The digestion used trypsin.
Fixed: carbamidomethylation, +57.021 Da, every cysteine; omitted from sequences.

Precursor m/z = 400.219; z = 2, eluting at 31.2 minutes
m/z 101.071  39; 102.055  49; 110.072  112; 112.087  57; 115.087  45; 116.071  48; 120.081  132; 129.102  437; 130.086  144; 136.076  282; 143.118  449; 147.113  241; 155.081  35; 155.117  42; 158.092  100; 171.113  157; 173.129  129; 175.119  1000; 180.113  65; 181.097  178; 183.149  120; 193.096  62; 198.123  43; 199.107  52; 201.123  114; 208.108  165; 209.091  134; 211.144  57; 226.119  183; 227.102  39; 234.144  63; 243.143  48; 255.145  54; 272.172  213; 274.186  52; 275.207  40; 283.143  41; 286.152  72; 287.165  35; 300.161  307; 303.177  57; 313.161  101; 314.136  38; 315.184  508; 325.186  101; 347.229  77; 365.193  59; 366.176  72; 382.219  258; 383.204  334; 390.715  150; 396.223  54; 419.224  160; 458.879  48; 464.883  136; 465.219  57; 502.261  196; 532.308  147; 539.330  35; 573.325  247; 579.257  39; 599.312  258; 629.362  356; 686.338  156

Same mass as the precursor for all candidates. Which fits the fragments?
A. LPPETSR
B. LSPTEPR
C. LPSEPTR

B

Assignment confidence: good, 95%
Labelled peaks: 102.055 [immonium E], 112.087 [immonium R-NH3], 158.092 [y1-NH3], 173.129 [a2], 175.119 [y1], 201.123 [b2], 255.145 [y2-NH3], 272.172 [y2], 300.161 [y5++], 383.204 [y3-H2O], 502.261 [y4], 599.312 [y5]